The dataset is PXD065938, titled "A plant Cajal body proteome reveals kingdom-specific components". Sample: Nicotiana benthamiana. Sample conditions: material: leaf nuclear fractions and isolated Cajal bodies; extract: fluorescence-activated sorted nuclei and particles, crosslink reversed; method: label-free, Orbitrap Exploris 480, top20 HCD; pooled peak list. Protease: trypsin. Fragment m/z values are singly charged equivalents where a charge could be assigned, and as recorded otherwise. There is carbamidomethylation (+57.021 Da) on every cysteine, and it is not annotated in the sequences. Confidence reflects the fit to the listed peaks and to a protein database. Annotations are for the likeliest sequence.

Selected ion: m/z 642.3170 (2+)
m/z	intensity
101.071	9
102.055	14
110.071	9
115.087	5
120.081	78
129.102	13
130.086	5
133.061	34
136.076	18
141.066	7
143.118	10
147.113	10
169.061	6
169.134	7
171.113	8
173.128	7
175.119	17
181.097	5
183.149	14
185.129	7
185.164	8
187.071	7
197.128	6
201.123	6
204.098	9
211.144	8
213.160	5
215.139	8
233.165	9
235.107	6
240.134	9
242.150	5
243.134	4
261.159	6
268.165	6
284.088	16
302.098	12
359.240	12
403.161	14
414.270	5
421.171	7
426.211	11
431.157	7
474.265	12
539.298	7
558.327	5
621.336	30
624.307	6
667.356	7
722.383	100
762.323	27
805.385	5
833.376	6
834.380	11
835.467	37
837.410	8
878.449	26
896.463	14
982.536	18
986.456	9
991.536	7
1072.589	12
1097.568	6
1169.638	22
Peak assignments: 722.383 -> y6 | 120.081 -> Imm-F | 835.467 -> y7 | 621.336 -> y5 | 982.536 -> y8 | 175.119 -> y1 | 284.088 -> b3-H2O | 102.055 -> a1 | 302.098 -> b3 | 474.265 -> y4 | 359.240 -> y3 | 233.165 -> internal-FL-CO | 215.139 -> internal-LT | 431.157 -> b4-H2O | 187.071 -> b2 | 185.129 -> internal-AL | 197.128 -> internal-LT-H2O | 169.061 -> b2-H2O | 261.159 -> internal-FL | 1097.568 -> y9
Proposed sequence: EGDFLTFDALR [secure]
Calculated mass: 1282.6194 Da | Precursor error: +0.1 ppm | Matched intensity: 48% | Bond coverage: 8 of 10 | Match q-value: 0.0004 | Neutral mass: 1282.619 Da